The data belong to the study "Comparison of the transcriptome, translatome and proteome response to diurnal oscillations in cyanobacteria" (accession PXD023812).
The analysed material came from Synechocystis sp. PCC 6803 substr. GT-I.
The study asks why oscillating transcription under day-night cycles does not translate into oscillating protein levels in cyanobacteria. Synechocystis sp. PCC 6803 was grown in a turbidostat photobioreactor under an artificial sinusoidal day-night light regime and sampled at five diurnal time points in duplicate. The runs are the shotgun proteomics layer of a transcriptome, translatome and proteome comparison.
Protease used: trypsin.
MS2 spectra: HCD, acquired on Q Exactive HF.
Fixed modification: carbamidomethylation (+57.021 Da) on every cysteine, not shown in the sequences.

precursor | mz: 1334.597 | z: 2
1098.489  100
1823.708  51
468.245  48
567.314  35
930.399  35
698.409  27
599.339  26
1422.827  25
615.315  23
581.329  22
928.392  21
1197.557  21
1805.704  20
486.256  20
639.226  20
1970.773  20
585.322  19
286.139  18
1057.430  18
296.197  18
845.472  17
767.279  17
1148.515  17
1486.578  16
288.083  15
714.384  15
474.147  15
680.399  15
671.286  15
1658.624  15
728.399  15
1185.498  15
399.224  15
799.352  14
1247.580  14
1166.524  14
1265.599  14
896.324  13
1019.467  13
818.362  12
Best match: LSLVN(+0.98)AVFPVETEDGAEEQGEDGDF
Assignment confidence: strong
Mods: deamidation on N5
Molecular formula: C115H170N26O47
Intensity explained: 37%
Cleavages seen: 6 of 24
Measured neutral mass: 2667.179 Da
Stretches of unproven order: L1-A6, P9-E17, G20-F25
Assignments: 286.139 VN(+0.98)A internal; 288.083 DGD internal; 296.197 b3-H2O; 399.224 LVN(+0.98)A internal; 581.329 b6-H2O; 599.339 b6; 639.226 y6; 671.286 PVETED internal; 680.399 b7-H2O; 698.409 b7; 767.279 y7; 845.472 b8; 896.324 y8; 1805.704 y17-H2O; 1823.708 y17; 1970.773 y18